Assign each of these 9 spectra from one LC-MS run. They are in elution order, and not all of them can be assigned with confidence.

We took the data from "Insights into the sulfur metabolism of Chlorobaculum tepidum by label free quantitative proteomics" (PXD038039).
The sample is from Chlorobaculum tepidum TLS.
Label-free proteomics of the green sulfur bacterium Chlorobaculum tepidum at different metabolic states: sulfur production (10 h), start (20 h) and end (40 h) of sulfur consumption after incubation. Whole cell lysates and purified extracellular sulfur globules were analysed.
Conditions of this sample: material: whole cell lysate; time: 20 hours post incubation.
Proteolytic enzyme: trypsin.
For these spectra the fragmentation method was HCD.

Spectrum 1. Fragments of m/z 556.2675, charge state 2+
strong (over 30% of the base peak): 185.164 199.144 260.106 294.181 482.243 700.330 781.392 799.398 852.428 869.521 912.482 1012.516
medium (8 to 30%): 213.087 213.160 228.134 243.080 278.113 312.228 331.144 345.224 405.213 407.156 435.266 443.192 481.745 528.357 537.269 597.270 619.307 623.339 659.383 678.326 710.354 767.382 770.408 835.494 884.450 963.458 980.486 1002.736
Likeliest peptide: MQAALDGMFK
Probability: 0.99
Chemical formula: C48H78N12O14S2
Backbone bonds with an ion: 7 of 9
Protein's organism: Chlorobaculum tepidum
Peak labels:
243.080  b2-NH3
260.106  b2
294.181  y2
331.144  b3
481.745  y9-H2O++
482.243  y4
597.270  y5
710.354  y6
781.392  y7
852.428  y8
963.458  y9-NH3
980.486  y9
Likely also present: VVLVYNEFK/2 at m/z 555.81, with b2 199.144, b3 312.228, y4 537.269, y5 700.330, y6 799.398, y7 912.482

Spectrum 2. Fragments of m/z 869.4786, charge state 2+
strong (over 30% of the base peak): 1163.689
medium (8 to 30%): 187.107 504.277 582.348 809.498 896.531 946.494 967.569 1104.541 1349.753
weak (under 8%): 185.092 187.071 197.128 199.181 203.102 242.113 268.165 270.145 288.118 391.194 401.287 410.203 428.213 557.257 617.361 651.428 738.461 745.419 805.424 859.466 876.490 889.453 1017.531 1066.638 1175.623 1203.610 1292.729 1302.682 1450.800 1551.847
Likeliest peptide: SVTTGEPVASASHILIR
Probability: 0.99
Chemical formula: C75H128N22O25
Backbone bonds with an ion: 12 of 16
Protein's organism: Chlorobaculum tepidum
Peak labels:
185.092  int. TT-H2O
187.071  int. GE
187.107  b2
197.128  int. PV
203.102  int. TT
268.165  int. PVA
270.145  b3-H2O
288.118  int. TGE
401.287  y3
428.213  b5-H2O
557.257  b6-H2O
582.348  y11++
651.428  y5
738.461  y6
809.498  y7
896.531  y8
967.569  y9
1066.638  y10
1163.689  y11
1292.729  y12
1349.753  y13
1450.800  y14
1551.847  y15

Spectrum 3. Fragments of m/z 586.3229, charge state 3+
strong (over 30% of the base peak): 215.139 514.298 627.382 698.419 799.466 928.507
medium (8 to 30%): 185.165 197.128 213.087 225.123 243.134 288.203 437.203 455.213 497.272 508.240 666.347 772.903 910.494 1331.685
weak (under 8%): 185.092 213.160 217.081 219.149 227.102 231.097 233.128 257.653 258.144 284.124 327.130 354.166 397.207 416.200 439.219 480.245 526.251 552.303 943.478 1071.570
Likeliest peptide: VIGGVPYKEYVIYEK
Probability: 0.90
Chemical formula: C85H129N17O23
Backbone bonds with an ion: 6 of 14
Protein's organism: Chlorobaculum tepidum
Peak labels:
185.165  a2
213.160  b2
258.144  y2-H2O
439.219  y3
552.303  y4
666.347  y10++
772.903  y13++
943.478  y7
1071.570  y8
1331.685  y10
Likely also present: ELETALPELR/2 at m/z 585.82, with b2 243.134, y2 288.203, y4 514.298, y5 627.382, y6 698.419, y7 799.466, y8 928.507

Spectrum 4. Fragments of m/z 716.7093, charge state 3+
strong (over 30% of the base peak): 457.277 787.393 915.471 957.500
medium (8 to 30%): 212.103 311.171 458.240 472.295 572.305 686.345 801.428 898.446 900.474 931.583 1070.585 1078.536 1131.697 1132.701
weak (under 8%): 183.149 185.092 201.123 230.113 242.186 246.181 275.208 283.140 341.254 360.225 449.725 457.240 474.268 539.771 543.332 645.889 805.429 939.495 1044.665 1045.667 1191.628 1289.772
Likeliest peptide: KLVMAGSNNYLGLTNDPNVK
Probability: 0.99
Chemical formula: C93H154N26O30S
Backbone bonds with an ion: 15 of 19
Protein's organism: Chlorobaculum tepidum
Peak labels:
212.103  int. PN
242.186  b2
246.181  y2
311.171  int. PNV
341.254  b3
360.225  y3
449.725  b9-NH3++
457.277  y4
458.240  b9++
472.295  b4
539.771  b10++
543.332  b5
572.305  y5
686.345  y6
787.393  y7
801.428  b8
898.446  b9-NH3
900.474  y8
915.471  b9
939.495  y9-H2O
957.500  y9
1070.585  y10
1078.536  b10
1191.628  b11

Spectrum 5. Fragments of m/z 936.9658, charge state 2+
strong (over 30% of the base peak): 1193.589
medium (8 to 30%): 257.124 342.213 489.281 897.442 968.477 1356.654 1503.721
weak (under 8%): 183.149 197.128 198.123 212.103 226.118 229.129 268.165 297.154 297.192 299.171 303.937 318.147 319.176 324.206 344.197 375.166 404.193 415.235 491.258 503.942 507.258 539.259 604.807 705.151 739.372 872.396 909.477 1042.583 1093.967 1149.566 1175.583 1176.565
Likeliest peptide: AGAGIFYPQASATFSQTR
Probability: 0.90
Chemical formula: C84H125N23O26
Backbone bonds with an ion: 8 of 17
Protein's organism: Chlorobaculum tepidum
Peak labels:
198.123  int. PQ-CO
226.118  int. PQ
229.129  a4
257.124  b4
297.154  int. PQA
299.171  int. GAGI
491.258  y4
739.372  y6
897.442  y8
968.477  y9
1175.583  y11-H2O
1176.565  y11-NH3
1193.589  y11
1356.654  y12
1503.721  y13

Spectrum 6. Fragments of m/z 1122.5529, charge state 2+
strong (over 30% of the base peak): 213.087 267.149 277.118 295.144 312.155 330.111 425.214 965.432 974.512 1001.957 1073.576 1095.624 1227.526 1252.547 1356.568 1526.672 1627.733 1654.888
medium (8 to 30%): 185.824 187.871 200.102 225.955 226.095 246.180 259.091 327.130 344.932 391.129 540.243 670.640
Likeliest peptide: QAM[Oxidation]ENPEIEIVGINDLTDVK
Probability: 0.90
Chemical formula: C95H158N24O36S
Backbone bonds with an ion: 5 of 19
Protein's organism: Chlorobaculum tepidum
Peak labels:
200.102  b2
246.180  y2
330.111  b3-NH3
391.129  int. M[Oxidation]EN
974.512  y9
1073.576  y10
1654.888  y15

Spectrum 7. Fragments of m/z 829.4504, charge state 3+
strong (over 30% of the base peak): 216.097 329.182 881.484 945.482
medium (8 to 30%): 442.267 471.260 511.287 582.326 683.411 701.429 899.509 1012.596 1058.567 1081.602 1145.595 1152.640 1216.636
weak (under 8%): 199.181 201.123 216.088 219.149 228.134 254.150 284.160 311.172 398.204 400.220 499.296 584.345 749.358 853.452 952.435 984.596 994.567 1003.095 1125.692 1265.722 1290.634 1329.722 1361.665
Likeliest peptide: VRQPAFTVILADNGSTDGTVGLVR
Probability: 0.60
Peak labels:
400.220  y8-NH3++
683.411  y7-H2O
701.429  y7
899.509  b8
984.596  a9
1012.596  b9
1125.692  b10
1290.634  y13
1361.665  y14
Likely also present: TNILASIPVGEAM[Oxidation]LGR/2 at m/z 829.45, with b2 216.097, b3 329.182, b4 442.267, y7 749.358, y9 945.482, y10 1058.567, y11 1145.595, y12 1216.636, y13 1329.722

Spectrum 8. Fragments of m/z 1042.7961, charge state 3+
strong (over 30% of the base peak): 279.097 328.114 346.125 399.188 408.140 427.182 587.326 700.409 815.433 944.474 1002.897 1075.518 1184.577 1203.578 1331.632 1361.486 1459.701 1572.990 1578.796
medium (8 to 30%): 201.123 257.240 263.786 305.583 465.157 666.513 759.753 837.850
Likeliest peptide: YDEISEEMMPDDVLQQQMEDLGQQVR
Probability: 0.90
Chemical formula: C129H204N34O50S3
Backbone bonds with an ion: 10 of 25
Protein's organism: Chlorobaculum tepidum
Peak labels:
201.123  int. IS
279.097  b2
328.114  int. PDD
346.125  int. SEE
408.140  b3
427.182  int. PDDV
587.326  y5
700.409  y6
815.433  y7
944.474  y8
1075.518  y9
1203.578  y10
1331.632  y11
1459.701  y12

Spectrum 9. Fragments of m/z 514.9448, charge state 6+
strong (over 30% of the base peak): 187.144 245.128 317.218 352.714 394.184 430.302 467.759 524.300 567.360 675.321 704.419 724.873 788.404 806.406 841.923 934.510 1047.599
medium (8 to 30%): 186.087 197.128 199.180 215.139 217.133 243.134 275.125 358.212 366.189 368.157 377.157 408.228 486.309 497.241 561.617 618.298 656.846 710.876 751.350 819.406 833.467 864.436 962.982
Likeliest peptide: ANAHPNITLLEHHYALELITEHHLGIK
Probability: 0.99
Chemical formula: C140H218N40O39
Backbone bonds with an ion: 14 of 26
Protein's organism: Chlorobaculum tepidum
Peak labels:
186.087  b2
187.144  int. IT-CO
197.128  int. IT-H2O
215.139  int. IT
243.134  int. LE
275.125  int. HH
317.218  y3
352.714  y6++
366.189  a4
368.157  int. TEH
377.157  b4-NH3
394.184  b4
408.228  y7-H2O++
430.302  y4
467.759  y8++
524.300  y9++
561.617  b15+++
567.360  y5
704.419  y6
724.873  b13++
806.406  b14++
819.406  b8
833.467  y7
841.923  b15++
934.510  y8
962.982  b17++
1047.599  y9